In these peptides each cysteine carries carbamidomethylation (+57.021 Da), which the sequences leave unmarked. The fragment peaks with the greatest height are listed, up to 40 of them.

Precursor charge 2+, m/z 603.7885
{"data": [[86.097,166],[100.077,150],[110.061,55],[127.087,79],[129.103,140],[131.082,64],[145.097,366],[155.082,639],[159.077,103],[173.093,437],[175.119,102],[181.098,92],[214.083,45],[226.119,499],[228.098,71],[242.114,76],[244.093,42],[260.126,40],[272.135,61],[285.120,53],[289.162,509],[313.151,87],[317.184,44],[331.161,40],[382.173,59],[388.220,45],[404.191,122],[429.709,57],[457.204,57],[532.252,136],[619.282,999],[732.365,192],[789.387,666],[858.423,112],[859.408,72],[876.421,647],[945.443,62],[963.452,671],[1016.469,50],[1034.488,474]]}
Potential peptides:
- ATASSGISQDNR (99%)
Elemental formula: C46H79N17O21 | Monoisotopic mass: 1205.5636 Da | Precursor error: -1.0 ppm | From protein: hydroxymethylglutaryl-CoA lyase (FG00638.1, I1RAV0) | Protein positions: 25-36 | Taxon: Gibberella zeae | Termini: one end was not made by the enzyme | Order not shown by the fragments: A1-T2
Labelled peaks:
immonium L/I 86.097
AS-28 internal 131.082
a2 145.097
b2-18 155.082
AS internal 159.077
b2 173.093
y1 175.119
b3-18 226.119
TAS-18 internal 242.114
QD internal 244.093
TAS internal 260.126
y2-17 272.135
y2 289.162
b4-18 313.151
b4 331.161
y3 404.191
y8-18(2+) 429.709
b6-18 457.204
y4 532.252
y5 619.282
y6 732.365
y7 789.387
y8 876.421
y9-18 945.443
y9 963.452
y10-18 1016.469
y10 1034.488

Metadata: The origin of the sample is Fusarium graminearum. Sample conditions: extract: stress granule-enriched fraction. Proteolysis was carried out with trypsin. Data acquired on Q Exactive.